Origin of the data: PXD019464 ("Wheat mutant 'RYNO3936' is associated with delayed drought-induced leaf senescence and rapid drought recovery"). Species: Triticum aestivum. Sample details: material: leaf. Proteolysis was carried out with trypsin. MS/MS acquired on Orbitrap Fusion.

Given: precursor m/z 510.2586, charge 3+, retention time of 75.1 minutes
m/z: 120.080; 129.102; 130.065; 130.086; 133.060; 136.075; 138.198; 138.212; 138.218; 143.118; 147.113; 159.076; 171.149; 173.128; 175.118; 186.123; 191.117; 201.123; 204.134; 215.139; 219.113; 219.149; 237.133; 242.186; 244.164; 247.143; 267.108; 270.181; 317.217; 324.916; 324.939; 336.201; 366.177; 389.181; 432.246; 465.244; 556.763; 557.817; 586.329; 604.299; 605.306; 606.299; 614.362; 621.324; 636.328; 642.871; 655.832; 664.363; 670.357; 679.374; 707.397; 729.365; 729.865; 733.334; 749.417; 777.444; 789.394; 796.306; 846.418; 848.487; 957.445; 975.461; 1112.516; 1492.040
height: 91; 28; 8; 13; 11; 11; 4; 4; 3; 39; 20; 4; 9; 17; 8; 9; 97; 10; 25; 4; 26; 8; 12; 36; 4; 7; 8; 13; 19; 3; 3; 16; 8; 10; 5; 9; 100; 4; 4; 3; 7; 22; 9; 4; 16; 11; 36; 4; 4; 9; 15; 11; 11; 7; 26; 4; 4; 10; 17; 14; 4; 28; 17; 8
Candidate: AFVVHELED[Carbamidomethyl]DLGK
ID confidence: 60%
Other possibilities: AFVVHELE[Carbamidomethyl]DDLGK (15%)
The doubt is over which residue is modified.
Precursor neutral mass: 1527.754 Da
Ion assignments (top candidate): 147.113 = y1, 204.134 = y2, 317.217 = y3, 432.246 = y4, 733.334 = y6, 846.418 = y7, 975.461 = y8, 1112.516 = y9, 556.763 = y9++, 606.299 = y10++, 655.832 = y11++, 729.365 = y12++, 219.113 = b2, 129.102 = y1-H2O, 130.086 = y1-NH3, 186.123 = y2-H2O, 957.445 = y8-H2O, 191.117 = a2, 219.149 = internal FV-CO, 237.133 = internal VH, 247.143 = internal FV, 267.108 = internal HE, 336.201 = internal VVH, 366.177 = internal VHE, 465.244 = internal VVHE, 120.080 = immonium F, 729.865 = y12++ isotope